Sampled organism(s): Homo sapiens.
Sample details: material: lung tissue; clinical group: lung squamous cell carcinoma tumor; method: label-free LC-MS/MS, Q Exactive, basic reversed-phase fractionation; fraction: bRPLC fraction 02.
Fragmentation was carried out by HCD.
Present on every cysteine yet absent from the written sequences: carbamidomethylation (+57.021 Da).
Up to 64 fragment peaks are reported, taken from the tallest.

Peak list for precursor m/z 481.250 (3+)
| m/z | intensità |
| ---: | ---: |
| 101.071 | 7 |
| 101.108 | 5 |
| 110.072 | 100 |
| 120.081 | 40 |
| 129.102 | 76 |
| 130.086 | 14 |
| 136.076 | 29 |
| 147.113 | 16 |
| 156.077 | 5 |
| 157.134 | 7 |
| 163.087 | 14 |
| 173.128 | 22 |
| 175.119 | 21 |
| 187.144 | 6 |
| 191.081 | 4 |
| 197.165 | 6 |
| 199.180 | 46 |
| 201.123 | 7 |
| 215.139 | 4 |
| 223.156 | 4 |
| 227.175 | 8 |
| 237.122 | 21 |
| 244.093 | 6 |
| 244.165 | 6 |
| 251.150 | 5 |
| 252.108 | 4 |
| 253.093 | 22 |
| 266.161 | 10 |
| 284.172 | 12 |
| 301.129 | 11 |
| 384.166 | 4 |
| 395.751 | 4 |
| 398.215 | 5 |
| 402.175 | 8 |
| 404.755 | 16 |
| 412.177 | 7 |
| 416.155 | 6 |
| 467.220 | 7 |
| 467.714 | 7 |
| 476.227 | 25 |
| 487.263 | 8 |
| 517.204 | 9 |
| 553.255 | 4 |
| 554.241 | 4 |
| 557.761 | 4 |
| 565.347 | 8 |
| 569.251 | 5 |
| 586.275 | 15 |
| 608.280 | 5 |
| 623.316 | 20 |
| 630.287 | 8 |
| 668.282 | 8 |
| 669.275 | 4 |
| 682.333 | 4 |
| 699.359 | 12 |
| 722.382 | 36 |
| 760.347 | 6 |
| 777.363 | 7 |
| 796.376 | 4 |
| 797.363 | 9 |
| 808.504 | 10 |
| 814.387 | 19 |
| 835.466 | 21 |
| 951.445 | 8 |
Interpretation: ILTYHDIGMNHK - 90%
Formula: C64H100N18O18S | Theoretical neutral mass: 1440.7184 Da | Explained intensity: 60% | Protein match: Protein NDRG1 (NDRG1, Q92597) | Location: 59-70 | Protein's organism: Homo sapiens | Measured neutral mass: 1440.728 Da | Residues whose order the peaks leave open: G8-M9
Assignments:
101.11: immonium K
110.07: immonium H
129.10: y1-H2O
130.09: y1-NH3
136.08: immonium Y
147.11: y1
187.14: int(LT-CO)
199.18: a2
215.14: int(LT)
227.18: b2
252.11: int(NH)
253.09: int(HD)
266.16: y2-H2O
284.17: y2
301.13: int(YH)
384.17: int(TYH-H2O)
398.22: y3
402.18: int(TYH)
416.16: int(YHD)
467.22: y8-H2O(2+)
467.71: y8-NH3(2+)
476.23: y8(2+)
517.20: int(TYHD)
557.76: y9(2+)
569.25: y5-NH3
586.28: y5
608.28: y10(2+)
682.33: y6-NH3
699.36: y6
796.38: y7-H2O
797.36: y7-NH3
814.39: y7
951.45: y8